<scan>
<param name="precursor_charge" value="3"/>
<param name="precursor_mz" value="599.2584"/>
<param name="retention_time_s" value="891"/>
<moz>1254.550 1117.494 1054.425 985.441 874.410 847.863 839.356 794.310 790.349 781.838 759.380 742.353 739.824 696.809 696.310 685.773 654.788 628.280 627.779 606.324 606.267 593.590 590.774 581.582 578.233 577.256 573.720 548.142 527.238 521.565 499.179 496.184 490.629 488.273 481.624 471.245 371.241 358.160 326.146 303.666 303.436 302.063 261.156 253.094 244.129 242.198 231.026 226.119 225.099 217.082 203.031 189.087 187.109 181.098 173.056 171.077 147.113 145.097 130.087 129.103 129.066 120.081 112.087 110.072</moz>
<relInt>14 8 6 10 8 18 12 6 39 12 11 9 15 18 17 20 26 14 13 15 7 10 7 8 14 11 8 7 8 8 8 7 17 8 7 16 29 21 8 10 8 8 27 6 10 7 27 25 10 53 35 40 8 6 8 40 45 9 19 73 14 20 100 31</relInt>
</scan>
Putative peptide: TDTSHHDQDH[Oxidation]PTFNK
Est. probability: 0.90
PTMs: oxidation on H10; Elemental formula: C74H106N24O29; Calculated monoisotopic mass: 1794.7558 Da; Explained intensity: 55%; Bonds covered: 12 of 14; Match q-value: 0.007; Taxon: Homo sapiens; Measured neutral mass: 1794.753 Da; Order not fixed by the main ion series: P11-F13
Assigned peaks:
147.113	y1+
261.156	y2+
606.324	y5+
303.666	y5++
759.380	y6+
874.410	y7+
1117.494	y9+
1254.550	y10+
627.779	y10++
696.310	y11++
739.824	y12++
790.349	y13++
527.238	y13+++
847.863	y14++
217.082	b2+
794.310	b7+
129.103	y1-H2O+
130.087	y1-NH3+
244.129	y2-NH3+
742.353	y6-NH3+
985.441	y8-NH3+
781.838	y13-NH3++
839.356	y14-NH3++
685.773	b12-H2O++
189.087	a2+
593.590	precursor-NH3+++
225.099	int(SH)
253.094	int(HD)
326.146	int(TSH)
110.072	imm(H)
120.081	imm(F)
628.280	y10++ iso1
696.809	y11++ iso1

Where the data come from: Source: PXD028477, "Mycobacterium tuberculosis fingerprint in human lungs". The study's record names Homo sapiens and Mycobacterium tuberculosis H37Rv. Proof-of-concept study testing whether pulmonary tuberculosis can be diagnosed from exhaled breath condensate (EBC) by detecting Mycobacterium tuberculosis lipids, lipoarabinomannan and proteins. Label-free proteomics compared individual EBCs from smear-positive adult TB patients and culture- or smear-positive children with healthy adults, healthy children and adults with bacterial pneumonia, and followed some children during anti-TB treatment. Sample details: material: exhaled breath condensate; extract: total protein, trypsin digest. Peptides were generated by digestion with trypsin. Acquisition was done on Q Exactive HF-X.